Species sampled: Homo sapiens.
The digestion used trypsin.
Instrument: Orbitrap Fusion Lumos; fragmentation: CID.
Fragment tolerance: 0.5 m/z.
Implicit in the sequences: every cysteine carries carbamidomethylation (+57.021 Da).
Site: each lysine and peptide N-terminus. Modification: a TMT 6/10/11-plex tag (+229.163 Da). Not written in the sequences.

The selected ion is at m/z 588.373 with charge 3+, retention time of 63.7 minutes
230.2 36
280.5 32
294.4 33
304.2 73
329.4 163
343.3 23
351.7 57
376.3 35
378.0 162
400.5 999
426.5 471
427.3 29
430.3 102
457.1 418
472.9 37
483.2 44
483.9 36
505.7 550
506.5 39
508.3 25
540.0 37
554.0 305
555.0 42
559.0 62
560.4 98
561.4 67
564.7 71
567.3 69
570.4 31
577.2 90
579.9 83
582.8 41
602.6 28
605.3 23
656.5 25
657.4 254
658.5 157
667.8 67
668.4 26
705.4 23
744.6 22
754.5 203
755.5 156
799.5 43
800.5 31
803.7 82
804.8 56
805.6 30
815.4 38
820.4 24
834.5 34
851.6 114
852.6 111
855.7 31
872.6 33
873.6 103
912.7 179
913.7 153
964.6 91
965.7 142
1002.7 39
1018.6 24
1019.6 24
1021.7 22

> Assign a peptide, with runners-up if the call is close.
KPDLPPPPSK, 99%

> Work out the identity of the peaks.
  376.3 y1
  560.4 y3
  657.4 y4
  329.4 y4++
  754.5 y5
  378.0 y5++
  851.6 y6
  426.5 y6++
  964.6 y7
  799.5 b3
  400.5 b3++
  912.7 b4
  457.1 b4++
  505.7 b5++
  554.0 b6++
  602.6 b7++
  579.9 y9-H2O++
  656.5 a2

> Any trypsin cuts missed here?
No.

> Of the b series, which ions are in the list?
b3, b4, b5, b6 and b7.

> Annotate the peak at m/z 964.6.
The ion y7 gives the peak at m/z 964.6; it corresponds to the last 7 residues (LPPPPSK), charge 1+.

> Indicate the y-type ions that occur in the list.
y1, y3, y4, y5, y6 and y7.